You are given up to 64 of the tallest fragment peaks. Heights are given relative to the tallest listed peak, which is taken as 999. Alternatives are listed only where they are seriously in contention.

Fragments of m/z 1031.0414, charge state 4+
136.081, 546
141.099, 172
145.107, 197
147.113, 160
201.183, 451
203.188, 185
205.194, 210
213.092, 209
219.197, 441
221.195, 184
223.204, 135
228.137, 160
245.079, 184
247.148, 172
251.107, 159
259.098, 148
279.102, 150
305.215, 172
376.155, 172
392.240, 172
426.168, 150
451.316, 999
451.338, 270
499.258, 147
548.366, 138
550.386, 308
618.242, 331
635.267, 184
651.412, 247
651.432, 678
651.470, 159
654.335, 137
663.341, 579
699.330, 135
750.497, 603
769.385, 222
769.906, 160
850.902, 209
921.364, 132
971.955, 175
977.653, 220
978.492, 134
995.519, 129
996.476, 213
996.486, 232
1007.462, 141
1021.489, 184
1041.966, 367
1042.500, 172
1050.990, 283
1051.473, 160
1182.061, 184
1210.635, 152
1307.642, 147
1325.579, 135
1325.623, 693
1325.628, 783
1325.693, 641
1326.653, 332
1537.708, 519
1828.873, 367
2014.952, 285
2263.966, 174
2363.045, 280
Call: [iTRAQ8plex]-SFGREDITDPDYQNASYVFYDENLNLVTVK[iTRAQ8plex] (confident)
Modifications: an iTRAQ 8-plex tag on the N-terminus and an iTRAQ 8-plex tag on K30; Matched intensity: 36%; Bond coverage: 15 of 29; Measured neutral mass: 4120.136 Da; Order not fixed by the main ion series: F2-D6, I7-T8, P10-D11, Y17-V18, F19-L26
Fragment assignments:
mz,ion
451.316,y1
550.386,y2
651.432,y3
750.497,y4
392.240,b1
996.486,b6
1210.635,b8
663.341,b9^2
769.385,b11^2
850.902,b12^2
1828.873,b13
971.955,b14^2
1007.462,b15^2
1050.990,b16^2
1182.061,b18^2
978.492,b6-18
1307.642,b9-18
654.335,b9-18^2
1041.966,b16-18^2
426.168,internal FYD

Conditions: This sample is of Arachis hypogaea origin. Experimental condition: run type: fraction series; material: shell; extract: high-pH reversed-phase peptide fraction; itraq channels: mixed treatment conditions. The peptides result from digestion with trypsin. Data acquired on TripleTOF 5600.